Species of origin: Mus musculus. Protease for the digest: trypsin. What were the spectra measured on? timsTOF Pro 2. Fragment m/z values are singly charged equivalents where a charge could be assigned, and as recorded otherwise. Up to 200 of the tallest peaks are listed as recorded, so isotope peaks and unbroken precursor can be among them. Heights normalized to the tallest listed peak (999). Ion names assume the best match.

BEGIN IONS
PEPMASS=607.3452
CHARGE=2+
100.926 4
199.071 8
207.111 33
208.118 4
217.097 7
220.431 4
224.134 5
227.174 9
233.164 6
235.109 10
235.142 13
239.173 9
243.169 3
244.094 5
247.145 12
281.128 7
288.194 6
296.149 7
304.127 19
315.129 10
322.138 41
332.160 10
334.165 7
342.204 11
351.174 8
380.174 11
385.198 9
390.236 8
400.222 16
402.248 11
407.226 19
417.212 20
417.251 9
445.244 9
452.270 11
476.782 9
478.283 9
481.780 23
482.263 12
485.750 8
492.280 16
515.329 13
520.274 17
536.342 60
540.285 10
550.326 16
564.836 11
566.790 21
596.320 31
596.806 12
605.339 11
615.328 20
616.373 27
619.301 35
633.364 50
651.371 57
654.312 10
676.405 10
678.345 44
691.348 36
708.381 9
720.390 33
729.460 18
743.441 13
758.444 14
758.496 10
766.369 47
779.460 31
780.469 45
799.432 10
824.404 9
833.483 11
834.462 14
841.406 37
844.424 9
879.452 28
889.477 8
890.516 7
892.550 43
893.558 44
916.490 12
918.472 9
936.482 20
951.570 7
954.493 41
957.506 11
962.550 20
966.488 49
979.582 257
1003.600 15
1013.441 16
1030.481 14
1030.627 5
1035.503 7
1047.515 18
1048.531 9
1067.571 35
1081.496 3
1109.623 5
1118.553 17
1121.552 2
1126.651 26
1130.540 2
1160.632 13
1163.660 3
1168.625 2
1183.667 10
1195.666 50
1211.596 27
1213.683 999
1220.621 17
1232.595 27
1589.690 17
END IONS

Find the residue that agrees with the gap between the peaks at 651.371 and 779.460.
Taking the difference yields 128.089, in agreement with lysine (K), residue mass 128.095.

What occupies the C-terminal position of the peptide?
Residue: lysine (K).

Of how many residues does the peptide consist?
Residues: 10.

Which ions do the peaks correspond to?
536.342 -> y4, 651.371 -> y5 +D, 779.460 -> y6 +K, 390.236 -> y6 2+, 892.550 -> y7 +L, 979.582 -> y8 +S, 1126.651 -> y9 +F, 235.109 -> b2 +SF, 322.138 -> b3 +S, 678.345 -> b6 +LKD, 841.406 -> b7 +Y, 954.493 -> b8 +L, 1067.571 -> b9 +I, 243.169 -> y2-NH3, 633.364 -> y5-H2O, 962.550 -> y8-NH3, 481.780 -> y8-NH3 2+, 1109.623 -> y9-NH3, 217.097 -> b2-H2O, 304.127 -> b3-H2O, 417.212 -> b4-H2O, 936.482 -> b8-H2O, 207.111 -> a2, 1213.683 -> p, 520.274 -> internal LKDY, 893.558 -> y7 M+1

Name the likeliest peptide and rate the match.
SFSLKDYLIK
Confidence: firm, 99%